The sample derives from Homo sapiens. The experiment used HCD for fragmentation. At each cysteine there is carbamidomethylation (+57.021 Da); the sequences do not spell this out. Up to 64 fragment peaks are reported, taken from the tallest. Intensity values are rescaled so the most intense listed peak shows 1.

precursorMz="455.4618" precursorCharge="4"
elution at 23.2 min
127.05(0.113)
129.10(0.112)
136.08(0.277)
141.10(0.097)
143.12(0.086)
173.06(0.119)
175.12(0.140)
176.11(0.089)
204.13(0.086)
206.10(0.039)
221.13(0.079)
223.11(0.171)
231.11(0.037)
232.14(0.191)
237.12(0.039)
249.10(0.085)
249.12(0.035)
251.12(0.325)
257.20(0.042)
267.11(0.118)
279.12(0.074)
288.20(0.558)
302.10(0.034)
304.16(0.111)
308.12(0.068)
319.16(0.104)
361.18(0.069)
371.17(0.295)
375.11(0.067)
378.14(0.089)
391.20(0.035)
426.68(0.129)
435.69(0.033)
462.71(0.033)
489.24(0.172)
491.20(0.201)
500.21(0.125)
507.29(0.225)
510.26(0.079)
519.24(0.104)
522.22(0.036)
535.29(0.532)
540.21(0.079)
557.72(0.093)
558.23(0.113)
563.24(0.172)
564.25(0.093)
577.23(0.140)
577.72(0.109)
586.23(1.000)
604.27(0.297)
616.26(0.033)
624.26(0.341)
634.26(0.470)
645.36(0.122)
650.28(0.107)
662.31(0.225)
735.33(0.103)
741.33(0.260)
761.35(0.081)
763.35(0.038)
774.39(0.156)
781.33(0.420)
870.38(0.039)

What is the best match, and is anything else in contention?
* KVSYGIGDEEHDQEGR - 99%

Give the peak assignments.
136.08 [imm(Y)] | 173.06 [int GD] | 175.12 [y1] | 232.14 [y2] | 249.10 [int EH-H2O] | 267.11 [int EH] | 302.10 [int GDE] | 308.12 [int SYG] | 361.18 [y3] | 371.17 [y6²⁺] | 391.20 [int YGIG] | 426.68 [y7-H2O²⁺] | 435.69 [y7²⁺] | 489.24 [y4] | 491.20 [y8-H2O²⁺] | 500.21 [y8²⁺] | 507.29 [a5] | 535.29 [b5] | 557.72 [y9²⁺] | 558.23 [y9²⁺ iso1] | 564.25 [y15³⁺] | 577.23 [y10-H2O²⁺] | 577.72 [y10-NH3²⁺] | 586.23 [y10²⁺] | 604.27 [y5] | 634.26 [y11-NH3²⁺] | 741.33 [y6] | 870.38 [y7]

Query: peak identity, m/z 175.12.
The signal at m/z 175.12 corresponds to y1, namely the last residue (R), charge 1+.

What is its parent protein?
DNA repair nuclease/redox regulator APEX1 (APEX1, P27695), residues 141 to 156.